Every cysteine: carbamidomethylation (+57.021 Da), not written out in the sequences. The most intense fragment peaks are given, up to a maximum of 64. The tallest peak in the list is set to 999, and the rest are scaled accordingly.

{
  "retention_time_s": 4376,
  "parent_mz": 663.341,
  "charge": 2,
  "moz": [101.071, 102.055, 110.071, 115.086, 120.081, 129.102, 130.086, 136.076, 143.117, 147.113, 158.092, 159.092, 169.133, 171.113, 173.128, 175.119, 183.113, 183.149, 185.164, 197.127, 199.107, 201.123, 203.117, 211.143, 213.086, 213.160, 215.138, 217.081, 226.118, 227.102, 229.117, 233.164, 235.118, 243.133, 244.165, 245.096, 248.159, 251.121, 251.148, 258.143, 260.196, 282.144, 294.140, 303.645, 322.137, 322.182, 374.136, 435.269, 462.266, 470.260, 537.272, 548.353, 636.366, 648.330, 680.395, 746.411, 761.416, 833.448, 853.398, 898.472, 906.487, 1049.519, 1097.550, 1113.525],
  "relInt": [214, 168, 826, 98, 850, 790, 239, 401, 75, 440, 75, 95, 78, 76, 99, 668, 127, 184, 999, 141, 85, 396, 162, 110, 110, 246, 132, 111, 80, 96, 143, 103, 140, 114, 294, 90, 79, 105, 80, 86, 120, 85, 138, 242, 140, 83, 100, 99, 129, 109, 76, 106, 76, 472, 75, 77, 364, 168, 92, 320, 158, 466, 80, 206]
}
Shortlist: {"VISESM[+15.9949]DILFR": "99%"}
Modifications: oxidation on M6; Theoretical neutral mass: 1324.6697 Da; Bond coverage: 5 of 10; Organism: Homo sapiens; Order not shown by the fragments: V1-I2, S3-D7
Fragment assignments: [(175.12, "y(1)"), (322.18, "y(2)"), (435.27, "y(3)"), (548.35, "y(4)"), (1113.53, "y(9)"), (213.16, "b(2)"), (158.09, "y(1)-NH3"), (833.45, "y(7)-CH4SO"), (1049.52, "y(9)-CH4SO"), (185.16, "a(2)"), (102.06, "imm. E"), (120.08, "imm. F")]

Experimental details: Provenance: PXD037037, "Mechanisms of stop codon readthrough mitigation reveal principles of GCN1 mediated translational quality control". Organisms in this study: Caenorhabditis elegans and Homo sapiens. Proteolysis: trypsin. Instrument used: Q Exactive HF. Fragmentation used: HCD.